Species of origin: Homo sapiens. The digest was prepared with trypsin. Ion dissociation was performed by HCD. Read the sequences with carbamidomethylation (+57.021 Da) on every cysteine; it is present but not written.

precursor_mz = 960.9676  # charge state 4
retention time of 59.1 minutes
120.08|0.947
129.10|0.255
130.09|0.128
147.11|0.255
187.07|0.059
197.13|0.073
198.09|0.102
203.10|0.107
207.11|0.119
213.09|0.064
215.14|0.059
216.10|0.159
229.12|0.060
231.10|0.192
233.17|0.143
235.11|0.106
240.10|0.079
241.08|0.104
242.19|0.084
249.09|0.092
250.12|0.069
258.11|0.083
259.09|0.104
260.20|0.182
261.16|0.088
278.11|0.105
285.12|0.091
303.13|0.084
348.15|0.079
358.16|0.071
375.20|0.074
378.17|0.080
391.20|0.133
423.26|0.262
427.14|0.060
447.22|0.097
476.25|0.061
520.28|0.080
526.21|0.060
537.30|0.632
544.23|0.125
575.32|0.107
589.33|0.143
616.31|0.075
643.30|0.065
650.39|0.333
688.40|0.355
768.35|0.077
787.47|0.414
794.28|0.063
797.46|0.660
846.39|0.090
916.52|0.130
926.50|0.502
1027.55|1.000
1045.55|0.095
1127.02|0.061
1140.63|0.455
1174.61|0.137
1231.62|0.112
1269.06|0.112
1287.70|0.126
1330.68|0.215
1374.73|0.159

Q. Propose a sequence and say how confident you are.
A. LKEAFVVEEEGVGETM(+15.99)TEEQSQSFLTEFINYIK
Probability: 99%

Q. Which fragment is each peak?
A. 147.11 is y1, 260.20 is y2, 423.26 is y3, 537.30 is y4, 650.39 is y5, 797.46 is y6, 926.50 is y7, 1027.55 is y8, 1140.63 is y9, 1287.70 is y10, 1374.73 is y11, 242.19 is b2, 589.33 is b5, 688.40 is b6, 787.47 is b7, 916.52 is b8, 1045.55 is b9, 1174.61 is b10, 1231.62 is b11, 616.31 is b11++, 1330.68 is b12, 129.10 is y1-H2O, 130.09 is y1-NH3, 520.28 is y4-NH3, 1269.06 is b23-NH3++, 187.07 is EG internal, 197.13 is LT-H2O internal, 198.09 is QS-H2O internal, 203.10 is ET-CO internal, 207.11 is SF-CO internal, 213.09 is ET-H2O internal, 215.14 is LT internal, 216.10 is QS internal, 229.12 is VE internal, 231.10 is ET internal, 233.17 is FL-CO internal, 235.11 is SF internal, 240.10 is EQ-H2O internal, 241.08 is EE-H2O internal, 249.09 is TM(+15.99) internal, 250.12 is NY-CO internal, 258.11 is EQ internal, 259.09 is EE internal, 261.16 is FL internal, 278.11 is NY internal, 285.12 is SQS-H2O internal, 303.13 is SQS internal, 348.15 is EAF internal, 358.16 is VEE internal, 375.20 is FIN internal, 378.17 is TEF internal, 391.20 is INY internal, 447.22 is EAFV internal, 476.25 is KEAF internal, 120.08 is Imm-F